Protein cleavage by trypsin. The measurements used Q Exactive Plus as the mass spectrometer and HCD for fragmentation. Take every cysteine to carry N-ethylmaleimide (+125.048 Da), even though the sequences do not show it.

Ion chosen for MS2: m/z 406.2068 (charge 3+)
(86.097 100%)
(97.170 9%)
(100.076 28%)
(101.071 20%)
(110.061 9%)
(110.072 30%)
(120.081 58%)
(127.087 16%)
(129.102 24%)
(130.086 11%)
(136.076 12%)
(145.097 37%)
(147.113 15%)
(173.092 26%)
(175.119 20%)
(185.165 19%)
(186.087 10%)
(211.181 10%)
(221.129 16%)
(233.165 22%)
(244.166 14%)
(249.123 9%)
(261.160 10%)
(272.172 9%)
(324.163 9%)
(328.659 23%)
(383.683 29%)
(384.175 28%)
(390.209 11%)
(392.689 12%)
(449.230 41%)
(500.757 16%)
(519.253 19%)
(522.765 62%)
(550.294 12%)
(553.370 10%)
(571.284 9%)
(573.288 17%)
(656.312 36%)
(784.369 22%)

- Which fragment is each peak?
  y1 +R 175.119
y3 +TN 390.209
y4 +E 519.253
y5 +H 656.312
y5++ 328.659
y6 +Q 784.369
y6++ 392.689
y7++ +L 449.230
y8++ +F 522.765
y9++ +T 573.288
b2 +AT 173.092
y6-H2O++ 383.683
y6-NH3++ 384.175
a2 145.097
internal-TF-CO 221.129
internal-FL-CO 233.165
internal-TF 249.123
internal-FL 261.160
Imm-L/I 86.097
Imm-Q 101.071
Imm-H 110.072
Imm-F 120.081

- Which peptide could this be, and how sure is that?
  ATFLQHETNR
Confidence: very high, 99%

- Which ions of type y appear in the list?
  y1, y3, y4, y5, y6, y7, y8 and y9.